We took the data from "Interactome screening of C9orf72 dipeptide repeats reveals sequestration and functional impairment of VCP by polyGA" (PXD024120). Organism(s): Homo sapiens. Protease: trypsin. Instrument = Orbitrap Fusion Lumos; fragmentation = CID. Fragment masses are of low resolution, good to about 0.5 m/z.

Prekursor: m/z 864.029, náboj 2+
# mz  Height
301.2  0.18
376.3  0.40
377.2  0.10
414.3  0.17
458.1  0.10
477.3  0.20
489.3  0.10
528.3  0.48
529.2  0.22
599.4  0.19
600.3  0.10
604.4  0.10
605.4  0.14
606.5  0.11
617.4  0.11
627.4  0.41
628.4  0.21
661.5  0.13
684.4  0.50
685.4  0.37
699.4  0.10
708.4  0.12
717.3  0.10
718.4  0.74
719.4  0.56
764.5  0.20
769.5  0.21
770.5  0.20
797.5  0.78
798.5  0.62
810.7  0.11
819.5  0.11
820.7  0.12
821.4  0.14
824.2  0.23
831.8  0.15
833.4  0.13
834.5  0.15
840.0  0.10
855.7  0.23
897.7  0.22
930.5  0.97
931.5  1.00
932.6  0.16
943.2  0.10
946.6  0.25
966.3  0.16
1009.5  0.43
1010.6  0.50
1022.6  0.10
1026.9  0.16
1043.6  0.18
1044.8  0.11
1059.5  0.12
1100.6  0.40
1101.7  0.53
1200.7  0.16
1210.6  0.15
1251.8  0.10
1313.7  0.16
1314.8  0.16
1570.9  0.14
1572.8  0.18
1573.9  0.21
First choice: [+229.1629]-ALNVGLPDLQTK[+229.1629] (confidence 99%)
Molecular formula: C72[13C]8H137N17[15N]2O22
Source protein: Trinucleotide repeat-containing gene 6B protein (TNRC6B, Q9UPQ9)
Residues the ladder does not order: none
Peak identities: 301.2 = b1, 376.3 = y1, 377.2 = y1 iso1, 414.3 = b2, 477.3 = y2, 528.3 = b3, 529.2 = b3 iso1, 599.4 = a4, 605.4 = y3, 627.4 = b4, 628.4 = b4 iso1, 684.4 = b5, 718.4 = y4, 769.5 = a6, 797.5 = b6, 833.4 = y5, 930.5 = y6, 1009.5 = b8, 1043.6 = y7, 1044.8 = y7 iso1, 1100.6 = y8, 1313.7 = y10